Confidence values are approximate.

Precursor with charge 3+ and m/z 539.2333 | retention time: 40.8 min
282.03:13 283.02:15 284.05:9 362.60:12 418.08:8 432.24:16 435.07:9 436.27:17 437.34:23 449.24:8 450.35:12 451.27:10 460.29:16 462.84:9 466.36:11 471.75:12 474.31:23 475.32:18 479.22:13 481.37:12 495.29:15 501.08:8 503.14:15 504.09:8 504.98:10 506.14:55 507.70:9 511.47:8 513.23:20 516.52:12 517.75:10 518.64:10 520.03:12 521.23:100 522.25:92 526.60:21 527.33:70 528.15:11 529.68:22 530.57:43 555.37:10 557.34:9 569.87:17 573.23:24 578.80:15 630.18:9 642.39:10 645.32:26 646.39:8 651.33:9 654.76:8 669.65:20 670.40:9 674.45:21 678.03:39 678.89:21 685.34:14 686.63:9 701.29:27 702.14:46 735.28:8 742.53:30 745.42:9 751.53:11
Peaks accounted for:
ion	m/z
y12-H2O 2+	678.03
y6	742.53
y3	437.34
b7	674.45
y7 2+	436.27
b5	460.29
y5	685.34
b10 2+	466.36
y13 2+	751.53
b6-H2O	555.37
b8	745.42
Plausible peptides:
1) GGEDTITAEGFTM(ox)DR: 99%
Matched intensity: 16%
Bond coverage: 7 of 14
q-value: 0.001
Measured neutral mass: 1614.678 Da
Residues the ladder does not order: E3-T5, I6-T7, F11-T12, M13-R15

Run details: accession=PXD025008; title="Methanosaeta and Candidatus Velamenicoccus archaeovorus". Proteins were cut into peptides with trypsin. Acquisition: CID on LTQ Orbitrap Velos. Low-resolution MS/MS; allow 0.5 m/z on fragment masses.